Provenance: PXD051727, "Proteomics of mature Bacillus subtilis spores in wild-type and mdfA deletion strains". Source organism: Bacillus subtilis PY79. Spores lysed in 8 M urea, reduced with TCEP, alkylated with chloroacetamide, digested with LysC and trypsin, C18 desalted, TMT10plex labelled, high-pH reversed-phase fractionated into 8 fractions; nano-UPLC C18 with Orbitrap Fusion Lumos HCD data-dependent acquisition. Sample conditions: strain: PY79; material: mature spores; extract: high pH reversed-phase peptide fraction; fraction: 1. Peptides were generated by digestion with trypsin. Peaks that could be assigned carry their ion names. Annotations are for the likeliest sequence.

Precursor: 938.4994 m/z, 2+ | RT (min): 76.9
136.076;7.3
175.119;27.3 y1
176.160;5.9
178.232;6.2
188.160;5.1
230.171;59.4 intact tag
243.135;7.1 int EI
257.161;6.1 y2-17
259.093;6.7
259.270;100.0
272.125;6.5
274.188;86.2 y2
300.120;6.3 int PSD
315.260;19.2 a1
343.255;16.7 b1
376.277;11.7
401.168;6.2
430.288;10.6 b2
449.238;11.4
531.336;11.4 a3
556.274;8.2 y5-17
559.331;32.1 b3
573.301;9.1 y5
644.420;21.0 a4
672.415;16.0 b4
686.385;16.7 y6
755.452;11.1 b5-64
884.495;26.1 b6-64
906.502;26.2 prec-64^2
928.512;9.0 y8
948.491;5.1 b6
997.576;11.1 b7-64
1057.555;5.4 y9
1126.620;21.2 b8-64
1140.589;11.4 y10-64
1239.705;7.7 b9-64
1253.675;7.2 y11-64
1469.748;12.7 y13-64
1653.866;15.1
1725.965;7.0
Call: (+229.16)-ISEIM(+15.99)EIELPSDVR
Est. probability: 0.99
Formula: C78[13C]4H139N18[15N]O28S; Monoisotopic mass: 1874.9862 Da; Explained intensity: 73%; Bond coverage: 10 of 13; Measured neutral mass: 1874.984 Da; Order not shown by the fragments: I7-E8, P10-D12